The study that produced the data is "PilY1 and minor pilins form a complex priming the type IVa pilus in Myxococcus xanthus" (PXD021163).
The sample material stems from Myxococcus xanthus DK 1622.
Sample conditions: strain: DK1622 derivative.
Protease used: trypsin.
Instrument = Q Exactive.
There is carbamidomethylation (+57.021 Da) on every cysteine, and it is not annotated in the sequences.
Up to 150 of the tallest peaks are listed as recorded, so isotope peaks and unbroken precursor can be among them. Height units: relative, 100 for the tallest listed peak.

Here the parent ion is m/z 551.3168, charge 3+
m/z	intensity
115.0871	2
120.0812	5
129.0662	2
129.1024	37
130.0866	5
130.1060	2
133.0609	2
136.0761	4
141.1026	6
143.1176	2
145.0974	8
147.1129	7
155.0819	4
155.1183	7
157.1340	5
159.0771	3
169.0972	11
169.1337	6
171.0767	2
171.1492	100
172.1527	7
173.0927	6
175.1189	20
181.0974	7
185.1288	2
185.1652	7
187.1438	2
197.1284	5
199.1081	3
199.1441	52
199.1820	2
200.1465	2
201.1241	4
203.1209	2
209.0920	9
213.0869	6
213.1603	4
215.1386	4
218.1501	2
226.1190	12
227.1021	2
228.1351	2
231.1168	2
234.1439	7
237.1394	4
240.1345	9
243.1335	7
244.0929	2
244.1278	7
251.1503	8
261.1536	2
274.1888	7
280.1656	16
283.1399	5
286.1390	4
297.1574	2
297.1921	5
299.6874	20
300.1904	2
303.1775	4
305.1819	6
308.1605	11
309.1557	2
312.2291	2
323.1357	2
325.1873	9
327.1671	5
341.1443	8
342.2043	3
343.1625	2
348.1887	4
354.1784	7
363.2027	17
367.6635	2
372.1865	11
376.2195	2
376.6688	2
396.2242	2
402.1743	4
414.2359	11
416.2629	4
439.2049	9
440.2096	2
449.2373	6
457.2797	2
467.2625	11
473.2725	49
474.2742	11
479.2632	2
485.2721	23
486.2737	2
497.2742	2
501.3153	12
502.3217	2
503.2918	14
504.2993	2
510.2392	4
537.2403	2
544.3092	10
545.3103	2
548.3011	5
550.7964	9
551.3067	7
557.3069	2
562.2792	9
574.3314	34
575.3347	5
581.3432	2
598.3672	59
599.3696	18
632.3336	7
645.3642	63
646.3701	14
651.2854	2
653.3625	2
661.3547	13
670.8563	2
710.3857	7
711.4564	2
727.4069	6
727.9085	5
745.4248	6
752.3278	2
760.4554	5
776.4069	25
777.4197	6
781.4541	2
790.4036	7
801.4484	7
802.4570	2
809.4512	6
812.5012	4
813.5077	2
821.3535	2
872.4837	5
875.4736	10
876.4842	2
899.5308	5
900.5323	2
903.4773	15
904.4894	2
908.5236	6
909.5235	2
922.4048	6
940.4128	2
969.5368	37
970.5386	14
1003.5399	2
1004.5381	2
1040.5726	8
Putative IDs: {"VVLGDKAPAGVTAPAASK": "confident, 99%"}
Molecular formula: C73H126N20O23
Monoisotopic mass: 1650.9305 Da
Matched intensity: 40%
Bonds covered: 13 of 17
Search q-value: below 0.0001
Protein: Peptidyl-prolyl cis-trans isomerase (MXAN_3763, Q1D5X8)
Location: 234-251
Organism: Myxococcus xanthus
Precursor neutral mass: 1650.929 Da
Peaks accounted for: 129.1024 = y1-H2O; 130.0866 = y1-NH3; 130.1060 = y1-H2O 13C; 147.1129 = y1; 171.1492 = a2; 172.1527 = a2 13C; 199.1441 = b2; 200.1465 = b2 13C; 226.1190 = int. PAG; 228.1351 = y5-H2O²⁺; 234.1439 = y2; 237.1394 = y5²⁺; 240.1345 = int. APA; 286.1390 = int. LGD; 297.1574 = int. APAG; 297.1921 = int. KAP; 305.1819 = y3; 312.2291 = b3; 325.1873 = int. PAGV; 327.1671 = int. PAAS; 342.2043 = b7²⁺; 372.1865 = int. GDKA; 376.2195 = y4; 414.2359 = int. LGDK; 473.2725 = y5; 474.2742 = y5 13C; 485.2721 = y11²⁺; 497.2742 = int. PAGVTA; 544.3092 = y6; 545.3103 = y6 13C; 670.8563 = y15²⁺; 727.4069 = y16²⁺; 727.9085 = y16²⁺ 13C; 801.4484 = y9; 802.4570 = y9 13C; 872.4837 = y10; 908.5236 = b10; 909.5235 = b10 13C; 969.5368 = y11; 970.5386 = y11 13C; 1040.5726 = y12